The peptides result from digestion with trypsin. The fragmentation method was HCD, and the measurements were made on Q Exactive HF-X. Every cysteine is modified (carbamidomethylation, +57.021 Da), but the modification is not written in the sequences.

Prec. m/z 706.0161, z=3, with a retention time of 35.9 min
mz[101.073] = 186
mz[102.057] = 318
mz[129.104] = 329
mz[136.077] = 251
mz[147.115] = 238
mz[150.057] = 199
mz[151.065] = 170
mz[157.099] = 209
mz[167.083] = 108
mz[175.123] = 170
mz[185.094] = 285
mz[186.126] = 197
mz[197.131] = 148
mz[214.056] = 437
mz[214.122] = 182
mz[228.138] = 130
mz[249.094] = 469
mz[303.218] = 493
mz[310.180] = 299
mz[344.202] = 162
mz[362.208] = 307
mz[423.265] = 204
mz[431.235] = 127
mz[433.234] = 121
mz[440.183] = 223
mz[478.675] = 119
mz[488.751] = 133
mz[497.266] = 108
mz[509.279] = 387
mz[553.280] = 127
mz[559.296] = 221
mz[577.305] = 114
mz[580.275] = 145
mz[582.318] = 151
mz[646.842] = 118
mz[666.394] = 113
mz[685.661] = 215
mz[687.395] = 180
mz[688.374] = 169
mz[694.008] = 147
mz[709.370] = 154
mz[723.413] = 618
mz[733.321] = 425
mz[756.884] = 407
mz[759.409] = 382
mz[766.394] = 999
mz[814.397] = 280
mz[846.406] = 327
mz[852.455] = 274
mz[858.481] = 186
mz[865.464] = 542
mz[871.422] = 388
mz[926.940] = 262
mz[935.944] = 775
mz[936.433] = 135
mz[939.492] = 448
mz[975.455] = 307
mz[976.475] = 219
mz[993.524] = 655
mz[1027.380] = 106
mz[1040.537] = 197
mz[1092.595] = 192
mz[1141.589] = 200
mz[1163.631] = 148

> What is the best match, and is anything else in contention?
KSNDSSNLETTSEGSGVIYK
Estimated confidence: confident, 99%

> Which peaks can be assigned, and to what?
102.06 -> E immonium; 129.10 -> y1-H2O; 136.08 -> Y immonium; 147.12 -> y1; 310.18 -> y2; 362.21 -> y7(2+); 423.27 -> y3; 580.28 -> b11-H2O(2+); 666.39 -> y6; 723.41 -> y7; 733.32 -> b7; 846.41 -> b8; 852.46 -> y8; 939.49 -> y9; 975.46 -> b9; 1040.54 -> y10; 1141.59 -> y11

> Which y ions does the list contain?
y1, y2, y3, y6, y7, y8, y9, y10 and y11.

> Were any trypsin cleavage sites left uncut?
1, namely after K1.

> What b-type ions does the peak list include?
b7, b8 and b9.